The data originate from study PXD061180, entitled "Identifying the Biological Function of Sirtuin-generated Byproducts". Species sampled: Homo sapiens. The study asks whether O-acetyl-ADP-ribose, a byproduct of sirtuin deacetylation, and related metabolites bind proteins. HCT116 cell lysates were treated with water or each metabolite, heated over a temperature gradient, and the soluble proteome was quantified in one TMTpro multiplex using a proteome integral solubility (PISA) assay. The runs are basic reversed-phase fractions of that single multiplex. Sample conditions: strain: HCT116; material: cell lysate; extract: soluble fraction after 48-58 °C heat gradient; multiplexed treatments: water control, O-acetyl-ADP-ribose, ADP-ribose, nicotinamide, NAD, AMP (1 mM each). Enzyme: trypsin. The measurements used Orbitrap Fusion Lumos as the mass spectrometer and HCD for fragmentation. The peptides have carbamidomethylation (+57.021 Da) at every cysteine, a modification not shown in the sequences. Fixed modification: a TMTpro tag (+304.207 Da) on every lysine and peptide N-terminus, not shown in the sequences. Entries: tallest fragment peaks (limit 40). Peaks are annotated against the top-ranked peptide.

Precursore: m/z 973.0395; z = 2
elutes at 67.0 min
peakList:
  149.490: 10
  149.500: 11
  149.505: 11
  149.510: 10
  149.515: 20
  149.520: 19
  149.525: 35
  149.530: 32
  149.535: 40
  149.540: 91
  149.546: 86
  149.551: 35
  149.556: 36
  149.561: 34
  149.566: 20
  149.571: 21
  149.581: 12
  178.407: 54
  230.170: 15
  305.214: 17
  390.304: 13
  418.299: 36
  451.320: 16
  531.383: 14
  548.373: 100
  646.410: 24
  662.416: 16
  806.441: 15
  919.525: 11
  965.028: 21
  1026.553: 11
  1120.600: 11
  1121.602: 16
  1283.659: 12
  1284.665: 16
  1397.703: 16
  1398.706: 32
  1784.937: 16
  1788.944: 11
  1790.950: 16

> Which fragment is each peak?
m/z 305.214: whole tag
m/z 390.304: a1
m/z 418.299: b1
m/z 451.320: y1
m/z 531.383: b2
m/z 548.373: y2
m/z 646.410: b3
m/z 662.416: y3
m/z 806.441: b4
m/z 919.525: b5
m/z 1026.553: y6
m/z 1120.600: b7
m/z 1283.659: b8
m/z 1284.665: b8+i
m/z 1397.703: b9

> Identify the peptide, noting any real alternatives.
1. ILDCLSNYNPK (0.99)

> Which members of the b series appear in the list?
b1, b2, b3, b4, b5, b7, b8 and b9.

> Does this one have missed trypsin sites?
No, none.